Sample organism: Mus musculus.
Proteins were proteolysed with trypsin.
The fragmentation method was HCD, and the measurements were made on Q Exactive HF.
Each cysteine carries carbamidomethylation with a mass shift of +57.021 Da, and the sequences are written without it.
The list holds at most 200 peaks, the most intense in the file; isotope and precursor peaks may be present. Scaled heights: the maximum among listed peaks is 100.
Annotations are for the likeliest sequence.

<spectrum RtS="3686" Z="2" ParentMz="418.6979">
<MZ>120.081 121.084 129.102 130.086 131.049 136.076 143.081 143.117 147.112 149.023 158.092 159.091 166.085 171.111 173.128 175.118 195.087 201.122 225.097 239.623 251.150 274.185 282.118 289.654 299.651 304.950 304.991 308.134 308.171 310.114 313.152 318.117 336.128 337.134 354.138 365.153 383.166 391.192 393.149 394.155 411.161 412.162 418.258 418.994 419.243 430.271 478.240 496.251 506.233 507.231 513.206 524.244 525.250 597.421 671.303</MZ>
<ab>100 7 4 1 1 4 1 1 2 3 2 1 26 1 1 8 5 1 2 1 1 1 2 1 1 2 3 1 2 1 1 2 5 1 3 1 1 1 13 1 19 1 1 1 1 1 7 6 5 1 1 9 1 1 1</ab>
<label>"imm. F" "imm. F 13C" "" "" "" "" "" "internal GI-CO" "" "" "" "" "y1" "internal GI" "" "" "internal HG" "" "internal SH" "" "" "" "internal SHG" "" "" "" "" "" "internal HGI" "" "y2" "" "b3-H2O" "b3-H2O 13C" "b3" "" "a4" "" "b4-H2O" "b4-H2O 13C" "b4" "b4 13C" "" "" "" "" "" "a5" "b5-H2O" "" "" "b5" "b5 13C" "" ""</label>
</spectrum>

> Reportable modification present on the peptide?
Nope.

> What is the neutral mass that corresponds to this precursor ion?
In daltons, 835.381, from (m/z − 1.00728) × 2.

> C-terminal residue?
Phenylalanine, i.e. F.

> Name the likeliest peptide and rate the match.
ESHGIFF (0.90)

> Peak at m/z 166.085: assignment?
What appears at m/z 166.085 is y1, namely the last residue (F), charge 1+.